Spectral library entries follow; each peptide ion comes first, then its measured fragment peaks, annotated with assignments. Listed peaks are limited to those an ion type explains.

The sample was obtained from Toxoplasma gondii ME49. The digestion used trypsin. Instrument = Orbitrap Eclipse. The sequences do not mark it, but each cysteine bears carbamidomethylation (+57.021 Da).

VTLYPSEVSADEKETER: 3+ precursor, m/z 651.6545
> 136.075;15 (immonium Y)
> 157.096;4 (int PS-CO)
> 167.081;3 (int PS-H2O)
> 173.128;13 (a2)
> 175.118;7 (y1)
> 183.112;14 (b2-H2O)
> 185.092;5 (int PS)
> 187.143;6 (int TL-CO)
> 201.123;14 (b2)
> 215.138;6 (int TL)
> 249.160;11 (int LY-CO)
> 277.152;3 (int LY)
> 296.123;8 (int PSE-H2O)
> 296.196;27 (b3-H2O)
> 314.134;14 (int PSE)
> 314.206;4 (b3)
> 405.210;3 (y3)
> 413.202;9 (int PSEV)
> 449.276;4 (a4)
> 477.265;3 (b4)
> 534.248;5 (y4)
> 582.281;4 (y10++)
> 637.791;4 (y11-H2O++)
> 646.801;6 (y11++)
> 662.345;5 (y5)
> 681.305;3 (y12-H2O++)
> 690.317;19 (y12++)
> 729.836;8 (y13-H2O++)
> 738.844;100 (y13++)
> 791.388;9 (y6)
> 820.375;28 (y14++)
> 906.414;13 (y7)
> 977.447;15 (y8)
> 1064.482;45 (y9)
> 1163.552;19 (y10)
> 1292.588;7 (y11)
> 1379.625;13 (y12)
> 1476.676;11 (y13)
Est. probability: 99%

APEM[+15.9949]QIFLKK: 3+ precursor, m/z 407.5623
> 86.096;49 (immonium L/I)
> 102.055;18 (immonium E)
> 120.081;28 (immonium F)
> 129.102;100 (y1-H2O)
> 130.086;19 (y1-NH3)
> 141.102;11 (a2)
> 147.113;36 (y1)
> 257.198;10 (y2-H2O)
> 275.208;33 (y2)
> 383.884;8 (y9+++)
> 388.293;23 (y3)
> 535.363;40 (y4)
> 575.323;11 (y9++)
Est. probability: 99%